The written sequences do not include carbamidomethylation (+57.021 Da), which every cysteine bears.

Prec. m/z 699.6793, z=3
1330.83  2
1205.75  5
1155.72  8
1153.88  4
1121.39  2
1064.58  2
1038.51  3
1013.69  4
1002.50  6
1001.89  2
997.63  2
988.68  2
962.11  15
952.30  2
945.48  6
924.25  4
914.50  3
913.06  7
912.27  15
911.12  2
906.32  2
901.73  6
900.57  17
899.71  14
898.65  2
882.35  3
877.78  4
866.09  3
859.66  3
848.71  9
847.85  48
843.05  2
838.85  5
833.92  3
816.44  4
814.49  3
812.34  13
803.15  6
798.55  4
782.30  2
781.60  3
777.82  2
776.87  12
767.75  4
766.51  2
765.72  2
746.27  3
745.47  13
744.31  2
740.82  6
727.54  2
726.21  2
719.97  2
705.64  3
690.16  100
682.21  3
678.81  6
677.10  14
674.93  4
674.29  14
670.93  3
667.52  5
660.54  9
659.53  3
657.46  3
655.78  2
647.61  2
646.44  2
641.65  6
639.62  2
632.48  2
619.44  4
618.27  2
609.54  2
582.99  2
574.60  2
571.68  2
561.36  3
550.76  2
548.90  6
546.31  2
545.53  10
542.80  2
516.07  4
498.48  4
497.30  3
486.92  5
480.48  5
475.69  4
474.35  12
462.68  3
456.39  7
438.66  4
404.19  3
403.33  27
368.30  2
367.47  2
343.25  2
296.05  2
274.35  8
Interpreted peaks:
847.85  b16 2+
403.33  y3
962.11  b18 2+
912.27  b17 2+
677.10  b12 2+
674.29  y6
745.47  y7
812.34  b15 2+
474.35  y4
776.87  b14 2+
545.53  y5
274.35  y2
1002.50  y10
945.48  y9
667.52  b5
816.44  y8
746.27  y7 isotope
404.19  y3 isotope
766.51  b6
Top candidate: FYKLDVDDVGEAAQ(+0.98)AAEVR
Posterior probability: 98%
PTMs: deamidation on Q14; Molecular formula: C92H141N23O33; Precursor mass error: +4.7 ppm; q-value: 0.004; Species: Serendipita vermifera; Order not fixed by the main ion series: F1-D5, D7-V9

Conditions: Sample from Serendipita vermifera MAFF 305830. Recorded for this sample: method: 2D LC-MS/MS, LTQ Orbitrap. The sample was digested using trypsin. MS2 resolution: low (0.5 m/z tolerance).